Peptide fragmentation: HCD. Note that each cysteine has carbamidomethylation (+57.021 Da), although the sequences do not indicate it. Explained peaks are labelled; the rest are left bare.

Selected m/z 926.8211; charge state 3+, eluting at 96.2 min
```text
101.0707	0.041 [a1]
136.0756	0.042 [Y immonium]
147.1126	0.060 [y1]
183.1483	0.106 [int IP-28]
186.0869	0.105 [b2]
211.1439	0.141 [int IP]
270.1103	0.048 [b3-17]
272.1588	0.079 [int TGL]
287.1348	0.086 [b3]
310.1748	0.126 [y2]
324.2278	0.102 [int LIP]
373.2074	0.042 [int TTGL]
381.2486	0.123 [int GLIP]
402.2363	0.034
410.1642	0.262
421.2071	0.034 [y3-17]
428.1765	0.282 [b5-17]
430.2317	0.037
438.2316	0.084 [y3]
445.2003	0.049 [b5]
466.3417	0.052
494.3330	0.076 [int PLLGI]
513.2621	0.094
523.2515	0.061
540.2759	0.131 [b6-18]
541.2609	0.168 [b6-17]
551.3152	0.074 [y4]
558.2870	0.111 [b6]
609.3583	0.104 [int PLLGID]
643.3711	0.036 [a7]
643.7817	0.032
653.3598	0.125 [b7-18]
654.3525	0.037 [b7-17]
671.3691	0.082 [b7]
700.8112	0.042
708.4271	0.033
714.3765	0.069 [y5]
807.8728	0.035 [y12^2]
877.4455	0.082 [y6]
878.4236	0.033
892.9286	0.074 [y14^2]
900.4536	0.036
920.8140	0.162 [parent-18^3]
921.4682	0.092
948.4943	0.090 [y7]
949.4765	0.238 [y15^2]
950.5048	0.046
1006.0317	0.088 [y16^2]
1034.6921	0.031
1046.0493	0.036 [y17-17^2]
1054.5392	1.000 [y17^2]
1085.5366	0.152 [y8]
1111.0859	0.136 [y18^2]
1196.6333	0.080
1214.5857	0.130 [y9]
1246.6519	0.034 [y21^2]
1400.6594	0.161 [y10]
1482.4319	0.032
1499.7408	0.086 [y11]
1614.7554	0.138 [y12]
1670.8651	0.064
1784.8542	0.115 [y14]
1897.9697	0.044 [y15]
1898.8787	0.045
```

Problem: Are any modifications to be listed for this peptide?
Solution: No reportable modification.

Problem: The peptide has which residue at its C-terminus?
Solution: K = lysine.

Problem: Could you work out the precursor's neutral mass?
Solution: The expression (m/z − 1.00728) × 3 evaluates to 2777.441 Da.

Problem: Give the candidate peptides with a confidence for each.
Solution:
1) QGTTGLIPLLGIDVWEHAYYLQYK [near certain, 99%]

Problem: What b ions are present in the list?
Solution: b2, b3, b5, b6 and b7.

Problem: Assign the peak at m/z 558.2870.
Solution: The peak at m/z 558.2870 belongs to b6, i.e. the first 6 residues (QGTTGL), charge 1+.

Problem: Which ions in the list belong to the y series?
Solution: y1, y2, y3, y4, y5, y6, y7, y8, y9, y10, y11, y12, y14, y15, y16, y17, y18 and y21.

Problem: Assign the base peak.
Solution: m/z 1054.5392: y17^2, the last 17 residues (PLLGIDVWEHAYYLQYK), charge 2+.